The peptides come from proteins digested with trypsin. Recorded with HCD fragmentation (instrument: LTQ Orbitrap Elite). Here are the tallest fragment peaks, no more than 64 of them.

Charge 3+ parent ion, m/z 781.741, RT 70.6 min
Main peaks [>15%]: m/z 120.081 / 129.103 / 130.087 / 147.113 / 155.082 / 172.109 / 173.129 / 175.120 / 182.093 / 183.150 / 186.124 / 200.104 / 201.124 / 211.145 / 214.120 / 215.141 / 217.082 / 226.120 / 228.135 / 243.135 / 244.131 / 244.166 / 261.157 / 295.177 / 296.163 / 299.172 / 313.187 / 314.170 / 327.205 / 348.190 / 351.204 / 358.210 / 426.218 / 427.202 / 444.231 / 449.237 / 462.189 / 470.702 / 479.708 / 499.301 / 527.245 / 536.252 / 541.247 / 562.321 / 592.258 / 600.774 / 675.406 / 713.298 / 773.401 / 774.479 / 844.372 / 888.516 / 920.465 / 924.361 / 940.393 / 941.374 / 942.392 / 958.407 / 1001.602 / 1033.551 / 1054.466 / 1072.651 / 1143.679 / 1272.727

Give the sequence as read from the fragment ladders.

The neutral mass of the precursor (m/z 781.741, 3+) is 2342.201 Da.

y-ion ladder, read starting at the C-terminus, from H2O plus a proton (19.018):
y1 147.113: +128.095 = K
y2 261.157: +114.044 = N
y3 348.190: +87.033 = S
y4 449.237: +101.047 = T
y5 562.321: +113.084 = L/I
y6 675.406: +113.085 = L/I
y7 774.479: +99.073 = V
y8 888.516: +114.037 = N
y9 1001.602: +113.086 = L/I
y10 1072.651: +71.049 = A
y11 1143.679: +71.028 = A
y12 1272.727: +129.048 = E
Last y ion to MH+: 1070.48 = a gap of unknown composition

The b ions, taken from the N-terminus, build up from a proton (1.007):
b2 200.104: +199.097 = a gap that could be A + Q
b3 313.187: +113.083 = L/I
b4 444.231: +131.044 = M
b? 844.372: +400.141 = a gap of unknown composition
b? 958.407: +114.035 = N

Joining the ladders at b 958.407 and y 1272.727: 113.08 = L/I

From these steps alone: [199.097 Da]LM[400.141 Da]NLEAALNVLLTSNK. Mass does not tell L from I, so L stands for either.

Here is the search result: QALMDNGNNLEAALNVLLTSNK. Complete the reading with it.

QA accounts for the 199.097 gap (calc. 199.096).
DNGN accounts for the 400.141 gap (calc. 400.134).
Total: 2342.190 Da calculated, 2342.201 Da from the precursor.

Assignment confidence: near certain
Annotation:
* 129.103 = y1-H2O
* 130.087 = y1-NH3
* 147.113 = y1
* 172.109 = a2
* 182.093 = b2-H2O
* 186.124 = int NV-CO
* 200.104 = b2
* 214.120 = int NV
* 215.141 = int LT
* 228.135 = int NL
* 243.135 = int LE
* 244.131 = y2-NH3
* 261.157 = y2
* 295.177 = b3-H2O
* 296.163 = b3-NH3
* 299.172 = int ALN
* 313.187 = b3
* 314.170 = int LEA
* 327.205 = int LNV
* 348.190 = y3
* 426.218 = b4-H2O
* 427.202 = b4-NH3
* 444.231 = b4
* 449.237 = y4
* 541.247 = b5-H2O
* 562.321 = y5
* 675.406 = y6
* 713.298 = b7-NH3
* 774.479 = y7
* 844.372 = b8
* 888.516 = y8
* 940.393 = b9-H2O
* 941.374 = b9-NH3
* 958.407 = b9
* 1001.602 = y9
* 1054.466 = b10-NH3
* 1072.651 = y10
* 1143.679 = y11
* 1272.727 = y12